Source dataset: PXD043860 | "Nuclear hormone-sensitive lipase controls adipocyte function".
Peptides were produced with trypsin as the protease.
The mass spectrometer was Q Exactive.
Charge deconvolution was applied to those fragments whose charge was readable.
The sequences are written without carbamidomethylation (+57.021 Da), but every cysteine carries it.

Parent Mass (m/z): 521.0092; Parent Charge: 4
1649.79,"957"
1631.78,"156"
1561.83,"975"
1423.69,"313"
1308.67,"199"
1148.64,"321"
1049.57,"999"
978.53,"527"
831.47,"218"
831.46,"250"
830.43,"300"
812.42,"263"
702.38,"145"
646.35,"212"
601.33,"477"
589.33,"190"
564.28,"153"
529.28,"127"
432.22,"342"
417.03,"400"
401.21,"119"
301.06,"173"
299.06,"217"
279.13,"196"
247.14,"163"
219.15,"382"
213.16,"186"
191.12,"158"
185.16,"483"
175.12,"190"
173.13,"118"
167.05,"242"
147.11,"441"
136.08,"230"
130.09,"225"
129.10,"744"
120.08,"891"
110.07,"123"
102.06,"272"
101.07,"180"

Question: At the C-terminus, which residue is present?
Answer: The residue is lysine (K).

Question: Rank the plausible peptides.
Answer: VFANPEDCVAFGKGENAKK [99%]

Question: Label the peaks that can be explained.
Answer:
y1	147.11
y5	589.33
y6	646.35
y8	831.47
y9	978.53
y10	1049.57
y11	1148.64
y12	1308.67
y13	1423.69
y15	1649.79
b2	247.14
b4	432.22
b5	529.28
y1-H2O	129.10
y1-NH3	130.09
y15-H2O	1631.78
a2	219.15
immonium E	102.06
immonium F	120.08

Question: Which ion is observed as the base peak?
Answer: m/z 1049.57: y10, the last 10 residues (AFGKGENAKK), charge 1+.

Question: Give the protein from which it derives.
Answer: Microsomal glutathione S-transferase 1 (MGST1, P10620), residues 43 to 61.

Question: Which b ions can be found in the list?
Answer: b2, b4 and b5.